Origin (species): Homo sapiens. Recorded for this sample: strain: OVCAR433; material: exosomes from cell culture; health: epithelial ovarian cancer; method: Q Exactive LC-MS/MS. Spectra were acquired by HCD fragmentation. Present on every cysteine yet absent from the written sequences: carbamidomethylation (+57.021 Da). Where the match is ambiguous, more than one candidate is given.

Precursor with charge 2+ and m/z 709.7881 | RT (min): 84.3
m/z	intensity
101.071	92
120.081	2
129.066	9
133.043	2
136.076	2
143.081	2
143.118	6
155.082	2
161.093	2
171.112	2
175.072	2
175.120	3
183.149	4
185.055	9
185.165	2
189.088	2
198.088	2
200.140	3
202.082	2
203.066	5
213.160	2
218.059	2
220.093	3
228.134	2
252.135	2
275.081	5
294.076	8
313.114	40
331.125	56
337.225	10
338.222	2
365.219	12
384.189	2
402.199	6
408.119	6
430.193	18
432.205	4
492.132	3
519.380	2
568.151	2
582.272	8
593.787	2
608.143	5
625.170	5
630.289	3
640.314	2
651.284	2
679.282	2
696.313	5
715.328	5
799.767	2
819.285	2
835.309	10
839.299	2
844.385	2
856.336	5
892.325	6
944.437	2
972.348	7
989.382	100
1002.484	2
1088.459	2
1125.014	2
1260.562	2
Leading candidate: DSQVPGPIGCNCD (high, 99%)
Calculated monoisotopic mass: 1417.5602 Da
Mass error: +1.0 ppm
Taxon: Homo sapiens
Residues the ladder does not order: D1-S2, P7-I8, C12-D13
Assignments:
- 294.08: y2
- 408.12: y3
- 568.15: y4
- 625.17: y5
- 835.31: y7
- 892.33: y8
- 989.38: y9
- 1088.46: y10
- 203.07: b2
- 331.13: b3
- 430.19: b4
- 608.14: y5-NH3
- 972.35: y9-NH3
- 185.06: b2-H2O
- 313.11: b3-H2O
- 175.07: a2
- 402.20: a4
- 143.12: IG-CO internal
- 155.08: PG internal
- 171.11: IG internal
- 200.14: QV-CO internal
- 218.06: GC internal
- 228.13: QV internal
- 252.14: PGP internal
- 275.08: CN internal
- 365.22: PGPI internal
- 492.13: GCNC internal
- 582.27: PGPIGC internal
- 101.07: Q immonium
- 133.04: C(cam) immonium